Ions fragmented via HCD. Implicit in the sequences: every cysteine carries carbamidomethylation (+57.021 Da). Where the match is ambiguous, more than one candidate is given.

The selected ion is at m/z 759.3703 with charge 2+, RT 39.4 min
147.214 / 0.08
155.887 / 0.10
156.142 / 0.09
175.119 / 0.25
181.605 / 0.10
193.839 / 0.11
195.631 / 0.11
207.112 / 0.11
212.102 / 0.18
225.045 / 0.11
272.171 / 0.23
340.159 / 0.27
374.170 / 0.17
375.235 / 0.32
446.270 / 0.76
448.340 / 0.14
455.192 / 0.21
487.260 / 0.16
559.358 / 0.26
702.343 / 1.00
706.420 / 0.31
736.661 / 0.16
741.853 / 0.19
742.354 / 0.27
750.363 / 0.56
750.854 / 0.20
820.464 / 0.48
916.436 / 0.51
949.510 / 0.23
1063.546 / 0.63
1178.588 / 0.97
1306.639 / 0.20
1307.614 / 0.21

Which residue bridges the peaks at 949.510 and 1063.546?
The gap is 114.036, which matches asparagine (N), residue mass 114.043.

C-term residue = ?
Residue: arginine (R).

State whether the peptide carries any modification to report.
No.

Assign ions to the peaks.
y1 175.12 | y3 375.24 | y4 446.27 | y5 559.36 | y6 706.42 | y7 820.46 | y8 949.51 | y9 1063.55 | y10 1178.59 | y11 1306.64 | y12++ 702.34 | b2 212.10 | b3 340.16 | b4 455.19 | precursor-H2O++ 750.36 | precursor-NH3++ 750.85

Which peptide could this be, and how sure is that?
- NPQDNENFIATVR, probability 99%

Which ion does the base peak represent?
That's y12++ at m/z 702.343, in other words the last 12 residues (PQDNENFIATVR), charge 2+.

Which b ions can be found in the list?
b2, b3 and b4.

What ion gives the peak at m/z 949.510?
m/z 949.510 is identified as y8, representing the last 8 residues (ENFIATVR), charge 1+.